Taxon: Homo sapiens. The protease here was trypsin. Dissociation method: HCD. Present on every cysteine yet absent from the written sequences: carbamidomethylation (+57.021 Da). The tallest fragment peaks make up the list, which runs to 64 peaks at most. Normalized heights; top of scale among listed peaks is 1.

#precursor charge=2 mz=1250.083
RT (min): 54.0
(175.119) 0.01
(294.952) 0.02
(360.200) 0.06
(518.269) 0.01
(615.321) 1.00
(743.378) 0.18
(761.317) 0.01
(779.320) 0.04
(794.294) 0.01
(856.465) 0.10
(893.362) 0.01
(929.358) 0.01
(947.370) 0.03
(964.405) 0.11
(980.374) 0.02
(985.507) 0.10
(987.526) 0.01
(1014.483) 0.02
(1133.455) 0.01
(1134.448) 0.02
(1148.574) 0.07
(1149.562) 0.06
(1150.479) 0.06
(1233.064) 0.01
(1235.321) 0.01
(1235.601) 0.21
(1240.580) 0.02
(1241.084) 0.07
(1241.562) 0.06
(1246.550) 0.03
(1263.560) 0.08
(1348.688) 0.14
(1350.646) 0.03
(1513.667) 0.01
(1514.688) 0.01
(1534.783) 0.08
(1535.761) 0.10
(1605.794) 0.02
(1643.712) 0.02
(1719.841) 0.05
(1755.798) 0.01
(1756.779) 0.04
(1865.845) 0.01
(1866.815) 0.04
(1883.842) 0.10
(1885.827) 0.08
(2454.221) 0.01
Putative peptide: AVDADSGYNAWLSYELQPGTGGAR as its M+1 isotope (fairly high)
Elemental formula: C109H160N30O38
Monoisotopic mass: 2497.1510 Da
Intensity explained: 84%
Bonds covered: 13 of 23
Residues whose order the peaks leave open: A1-Y8, G19-T20, G21-A23
Fragment assignments: {"175.119": "y1", "360.200": "y4", "518.269": "y6", "615.321": "y7", "743.378": "y8", "761.317": "b8-H2O", "779.320": "b8", "856.465": "y9", "893.362": "b9", "947.370": "b10-NH3", "964.405": "b10", "985.507": "y10", "1133.455": "b11-NH3", "1148.574": "y11", "1150.479": "b11", "1235.601": "y12", "1240.580": "p-H2O++", "1241.084": "p-NH3++", "1246.550": "b12-NH3", "1263.560": "b12", "1348.688": "y13", "1513.667": "b14", "1534.783": "y14", "1605.794": "y15", "1719.841": "y16", "1755.798": "b16", "1865.845": "b17-H2O", "1866.815": "b17-NH3", "1883.842": "b17"}